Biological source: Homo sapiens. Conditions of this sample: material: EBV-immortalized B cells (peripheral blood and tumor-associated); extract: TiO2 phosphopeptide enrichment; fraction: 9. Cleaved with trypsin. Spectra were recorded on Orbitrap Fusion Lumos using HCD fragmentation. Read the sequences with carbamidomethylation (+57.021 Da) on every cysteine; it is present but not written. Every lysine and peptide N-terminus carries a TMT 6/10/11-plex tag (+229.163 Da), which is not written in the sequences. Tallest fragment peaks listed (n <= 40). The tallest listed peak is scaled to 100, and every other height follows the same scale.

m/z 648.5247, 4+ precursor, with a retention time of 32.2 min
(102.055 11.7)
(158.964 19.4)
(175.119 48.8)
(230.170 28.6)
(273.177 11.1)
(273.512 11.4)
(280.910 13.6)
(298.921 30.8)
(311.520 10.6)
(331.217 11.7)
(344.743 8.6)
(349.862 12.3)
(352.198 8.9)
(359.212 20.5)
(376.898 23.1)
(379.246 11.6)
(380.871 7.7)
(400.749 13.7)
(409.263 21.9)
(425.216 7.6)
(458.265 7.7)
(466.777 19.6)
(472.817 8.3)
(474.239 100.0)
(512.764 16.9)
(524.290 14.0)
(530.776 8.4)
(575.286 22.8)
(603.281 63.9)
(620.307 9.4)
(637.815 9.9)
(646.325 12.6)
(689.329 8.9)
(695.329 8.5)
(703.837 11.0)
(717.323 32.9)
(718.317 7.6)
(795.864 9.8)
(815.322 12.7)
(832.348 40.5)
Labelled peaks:
| m/z | ion |
|---|---|
| 175.119 | y1 +R |
| 331.217 | y2 +R |
| 344.743 | y3^2 +K |
| 409.263 | y4^2 +E |
| 273.177 | y4^3 |
| 466.777 | y5^2 +D |
| 311.520 | y5^3 |
| 524.290 | y6^2 +D |
| 349.862 | y6^3 |
| 646.325 | y8^2 +ED |
| 703.837 | y9^2 +D |
| 359.212 | b1 +E |
| 474.239 | b2 +D |
| 603.281 | b3 +E |
| 717.323 | b4 +N |
| 832.348 | b5 +D |
| 400.749 | y4-NH3^2 |
| 458.265 | y5-NH3^2 |
| 637.815 | y8-NH3^2 |
| 695.329 | y9-NH3^2 |
| 795.864 | y11-H3PO4^2 |
| 815.322 | b5-NH3 |
| 575.286 | a3 |
| 689.329 | a4 |
| 102.055 | Imm-E |
| 230.170 | tag ion |
| 273.512 | y4^3 13C |
Interpretation: EDENDAS(+79.97)DDEDDDEKRR
Confidence: 99%
Not ruled out: none found
Modifications: phosphorylation on S7 | Elemental formula: C92[13C]8H158N27[15N]2O49P | Precursor error: -0.5 ppm | Intensity explained: 77% | Bonds covered: 13 of 16 | Protein's organism: Homo sapiens | Stretches of unproven order: A6-D8, E10-D11